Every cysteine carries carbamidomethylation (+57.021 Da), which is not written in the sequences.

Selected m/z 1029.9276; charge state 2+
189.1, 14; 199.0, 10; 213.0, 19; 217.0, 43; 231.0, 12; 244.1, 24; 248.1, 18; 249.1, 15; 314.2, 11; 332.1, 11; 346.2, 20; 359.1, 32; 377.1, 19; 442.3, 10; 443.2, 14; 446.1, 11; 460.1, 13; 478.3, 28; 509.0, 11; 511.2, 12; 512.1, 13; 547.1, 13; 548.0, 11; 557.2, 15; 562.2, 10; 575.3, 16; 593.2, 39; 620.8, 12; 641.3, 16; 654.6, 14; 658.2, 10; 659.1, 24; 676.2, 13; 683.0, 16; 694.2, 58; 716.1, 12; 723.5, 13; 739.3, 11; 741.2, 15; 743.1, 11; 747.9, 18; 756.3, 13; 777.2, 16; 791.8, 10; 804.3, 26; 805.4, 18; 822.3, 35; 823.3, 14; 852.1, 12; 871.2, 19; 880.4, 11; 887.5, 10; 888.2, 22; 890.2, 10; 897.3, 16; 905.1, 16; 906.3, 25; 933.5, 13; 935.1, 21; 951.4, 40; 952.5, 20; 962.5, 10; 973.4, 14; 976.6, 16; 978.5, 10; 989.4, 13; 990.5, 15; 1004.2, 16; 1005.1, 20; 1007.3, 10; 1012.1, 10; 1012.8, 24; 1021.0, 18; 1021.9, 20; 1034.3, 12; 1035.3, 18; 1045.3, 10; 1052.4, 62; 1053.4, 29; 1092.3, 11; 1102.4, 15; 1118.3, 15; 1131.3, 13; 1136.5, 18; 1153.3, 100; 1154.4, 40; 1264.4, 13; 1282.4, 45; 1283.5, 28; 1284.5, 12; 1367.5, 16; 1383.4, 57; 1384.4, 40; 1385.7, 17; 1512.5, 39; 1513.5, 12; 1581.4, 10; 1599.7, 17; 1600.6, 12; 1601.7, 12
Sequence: TDENSETETTEQTDTETK (0.99)
Elemental formula: C79H127N21O43
Theoretical neutral mass: 2057.8397 Da
Matched intensity: 53%
Cleavages seen: 14 of 17
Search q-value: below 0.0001
Precursor neutral mass: 2057.841 Da
Residues the ladder does not order: T1-D2, E3-N4, T17-K18
Peak identities: 199.0 = b2-H2O; 217.0 = b2; 248.1 = y2; 359.1 = y3-H2O; 377.1 = y3; 460.1 = b4; 478.3 = y4; 547.1 = b5; 593.2 = y5; 658.2 = b6-H2O; 659.1 = b6-NH3; 676.2 = b6 or y6-H2O; 694.2 = y6; 777.2 = b7; 804.3 = y7-H2O; 822.3 = y7; 823.3 = y7+i; 888.2 = b8-H2O; 906.3 = b8; 951.4 = y8; 952.5 = y8+i; 1007.3 = b9; 1021.0 = prec-H2O²⁺; 1052.4 = y9; 1053.4 = y9+i; 1153.3 = y10; 1154.4 = y10+i; 1264.4 = y11-H2O; 1282.4 = y11; 1283.5 = y11+i; 1383.4 = y12; 1384.4 = y12+i; 1512.5 = y13; 1513.5 = y13+i; 1599.7 = y14; 1600.6 = y14+i

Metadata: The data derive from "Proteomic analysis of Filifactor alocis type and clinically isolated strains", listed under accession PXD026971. The analysed material came from Filifactor alocis. Sample conditions: material: cells; medium: fastidious anaerobe agar; time: 3 days; extract: tryptic digest (PreOmics iST). Peptides were produced with trypsin as the protease. The fragmentation method was HCD, and the measurements were made on Orbitrap Fusion. Fragment m/z values are accurate only to about 0.5.